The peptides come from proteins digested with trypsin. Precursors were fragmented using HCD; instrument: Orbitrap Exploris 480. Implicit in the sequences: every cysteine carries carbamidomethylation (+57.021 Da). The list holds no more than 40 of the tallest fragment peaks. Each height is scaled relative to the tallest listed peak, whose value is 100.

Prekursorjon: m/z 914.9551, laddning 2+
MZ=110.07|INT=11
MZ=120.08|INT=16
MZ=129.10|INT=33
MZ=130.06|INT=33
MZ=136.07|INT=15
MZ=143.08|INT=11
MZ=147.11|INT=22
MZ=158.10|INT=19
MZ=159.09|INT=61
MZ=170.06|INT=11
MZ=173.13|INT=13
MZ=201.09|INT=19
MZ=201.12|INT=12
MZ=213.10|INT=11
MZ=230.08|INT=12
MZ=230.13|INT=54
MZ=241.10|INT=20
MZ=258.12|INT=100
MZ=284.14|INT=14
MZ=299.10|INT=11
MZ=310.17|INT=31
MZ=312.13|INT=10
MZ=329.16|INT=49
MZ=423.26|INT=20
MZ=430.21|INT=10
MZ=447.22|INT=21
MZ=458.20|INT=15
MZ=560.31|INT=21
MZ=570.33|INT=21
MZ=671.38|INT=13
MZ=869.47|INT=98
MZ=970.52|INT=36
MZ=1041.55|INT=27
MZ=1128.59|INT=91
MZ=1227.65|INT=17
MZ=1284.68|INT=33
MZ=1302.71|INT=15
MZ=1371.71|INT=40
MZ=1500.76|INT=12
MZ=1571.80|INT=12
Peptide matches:
1. WAAESGVSATPTTFIYK - 0.99
Molecular formula: C85H125N19O26
Calculated monoisotopic mass: 1827.9043 Da
Error: -4.7 ppm
Share of listed intensity explained: 81%
Bond coverage: 13 of 16
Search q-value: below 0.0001
Order not shown by the fragments: W1-A2, P11-T13
Assigned peaks:
120.08 imm F
129.10 y1-H2O
136.07 imm Y
143.08 internal-AA
147.11 y1
159.09 imm W
201.09 internal-AE
230.13 a2
258.12 b2
310.17 y2
329.16 b3
423.26 y3
430.21 a4
447.22 internal-PTTF
458.20 b4
560.31 internal-PTTFI
570.33 y4
869.47 y7
970.52 y8
1041.55 y9
1128.59 y10
1227.65 y11
1284.68 y12
1371.71 y13
1500.76 y14
1571.80 y15